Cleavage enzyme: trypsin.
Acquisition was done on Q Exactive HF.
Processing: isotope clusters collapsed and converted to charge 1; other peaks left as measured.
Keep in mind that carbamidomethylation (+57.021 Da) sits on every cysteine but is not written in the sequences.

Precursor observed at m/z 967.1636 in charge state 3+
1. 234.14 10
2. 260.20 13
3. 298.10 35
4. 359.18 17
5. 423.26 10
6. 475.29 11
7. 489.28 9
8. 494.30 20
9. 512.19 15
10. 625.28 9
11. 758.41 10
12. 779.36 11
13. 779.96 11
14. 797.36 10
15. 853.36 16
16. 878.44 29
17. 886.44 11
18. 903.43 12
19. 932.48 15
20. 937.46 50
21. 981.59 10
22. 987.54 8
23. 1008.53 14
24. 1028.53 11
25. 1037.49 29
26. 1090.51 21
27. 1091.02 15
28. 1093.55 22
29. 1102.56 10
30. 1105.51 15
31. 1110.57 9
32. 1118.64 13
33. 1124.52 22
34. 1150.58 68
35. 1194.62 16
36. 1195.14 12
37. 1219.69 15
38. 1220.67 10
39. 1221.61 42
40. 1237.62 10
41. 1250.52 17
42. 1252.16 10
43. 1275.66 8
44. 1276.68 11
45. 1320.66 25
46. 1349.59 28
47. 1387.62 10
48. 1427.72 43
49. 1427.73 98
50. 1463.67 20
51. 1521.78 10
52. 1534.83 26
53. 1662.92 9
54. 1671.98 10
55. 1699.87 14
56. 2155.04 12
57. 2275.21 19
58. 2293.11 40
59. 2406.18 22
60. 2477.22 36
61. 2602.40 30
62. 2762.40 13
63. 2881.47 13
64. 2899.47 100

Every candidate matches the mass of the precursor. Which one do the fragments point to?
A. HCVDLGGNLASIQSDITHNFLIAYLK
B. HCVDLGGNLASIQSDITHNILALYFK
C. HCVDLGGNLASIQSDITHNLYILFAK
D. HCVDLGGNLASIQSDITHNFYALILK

(A)

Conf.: 99%
Matched peaks: y2 at 260.20 | b2 at 298.10 | y3 at 423.26 | y4 at 494.30 | b4 at 512.19 | b5 at 625.28 | b8 at 853.36 | y8 at 981.59 | b10 at 1037.49 | b20^2+ at 1090.51 | y9 at 1118.64 | b11 at 1124.52 | y10 at 1219.69 | b12 at 1237.62 | y23^2+ at 1252.16 | b24^2+ at 1320.66 | y13 at 1534.83 | y14 at 1662.92 | y21 at 2275.21 | b21 at 2293.11 | b22 at 2406.18 | b23 at 2477.22 | y24 at 2602.40 | y25 at 2762.40 | precursor at 2899.47